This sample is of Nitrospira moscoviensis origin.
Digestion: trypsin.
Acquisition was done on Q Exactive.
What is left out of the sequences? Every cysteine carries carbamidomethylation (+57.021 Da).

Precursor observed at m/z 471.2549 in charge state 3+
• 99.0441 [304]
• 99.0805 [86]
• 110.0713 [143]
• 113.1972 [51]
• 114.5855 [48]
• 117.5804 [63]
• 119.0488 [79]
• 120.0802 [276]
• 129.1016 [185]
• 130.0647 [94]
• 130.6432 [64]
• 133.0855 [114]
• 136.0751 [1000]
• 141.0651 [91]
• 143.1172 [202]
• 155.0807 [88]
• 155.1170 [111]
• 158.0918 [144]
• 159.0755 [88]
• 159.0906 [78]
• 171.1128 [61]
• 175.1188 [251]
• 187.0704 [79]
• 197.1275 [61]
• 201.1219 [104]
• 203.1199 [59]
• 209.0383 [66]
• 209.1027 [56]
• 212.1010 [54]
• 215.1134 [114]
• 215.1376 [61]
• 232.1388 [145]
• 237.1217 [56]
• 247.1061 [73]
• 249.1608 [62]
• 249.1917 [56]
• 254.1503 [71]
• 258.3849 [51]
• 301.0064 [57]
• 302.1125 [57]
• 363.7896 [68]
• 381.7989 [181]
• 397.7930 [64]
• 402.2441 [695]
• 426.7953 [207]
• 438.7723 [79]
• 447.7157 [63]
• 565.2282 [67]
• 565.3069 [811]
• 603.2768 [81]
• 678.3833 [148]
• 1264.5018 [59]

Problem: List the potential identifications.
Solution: ADIGLTYIYGIGR
ID confidence: 99%

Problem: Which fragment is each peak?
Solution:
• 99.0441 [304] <unknown>
• 99.0805 [86] <unknown>
• 110.0713 [143] <unknown>
• 113.1972 [51] <unknown>
• 114.5855 [48] <unknown>
• 117.5804 [63] <unknown>
• 119.0488 [79] <unknown>
• 120.0802 [276] <unknown>
• 129.1016 [185] <unknown>
• 130.0647 [94] <unknown>
• 130.6432 [64] <unknown>
• 133.0855 [114] <unknown>
• 136.0751 [1000] <imm. Y>
• 141.0651 [91] <unknown>
• 143.1172 [202] <int. IG-CO>
• 155.0807 [88] <unknown>
• 155.1170 [111] <unknown>
• 158.0918 [144] <y1-NH3>
• 159.0755 [88] <a2>
• 159.0906 [78] <unknown>
• 171.1128 [61] <int. IG>
• 175.1188 [251] <y1>
• 187.0704 [79] <b2>
• 197.1275 [61] <int. LT-H2O>
• 201.1219 [104] <unknown>
• 203.1199 [59] <unknown>
• 209.0383 [66] <unknown>
• 209.1027 [56] <unknown>
• 212.1010 [54] <unknown>
• 215.1134 [114] <y2-NH3>
• 215.1376 [61] <int. LT>
• 232.1388 [145] <y2>
• 237.1217 [56] <unknown>
• 247.1061 [73] <unknown>
• 249.1608 [62] <unknown>
• 249.1917 [56] <unknown>
• 254.1503 [71] <unknown>
• 258.3849 [51] <unknown>
• 301.0064 [57] <unknown>
• 302.1125 [57] <unknown>
• 363.7896 [68] <unknown>
• 381.7989 [181] <unknown>
• 397.7930 [64] <unknown>
• 402.2441 [695] <y4>
• 426.7953 [207] <unknown>
• 438.7723 [79] <unknown>
• 447.7157 [63] <unknown>
• 565.2282 [67] <unknown>
• 565.3069 [811] <y5>
• 603.2768 [81] <unknown>
• 678.3833 [148] <y6>
• 1264.5018 [59] <unknown>

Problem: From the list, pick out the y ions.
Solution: y1, y2, y4, y5 and y6.

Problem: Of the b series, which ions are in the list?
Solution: b2.

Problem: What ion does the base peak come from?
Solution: m/z 136.0751 = imm. Y; the immonium ion of tyrosine.

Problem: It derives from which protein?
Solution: Small ribosomal subunit protein uS13 (rpsM, A0A0K2G9N0), residues 15 to 27.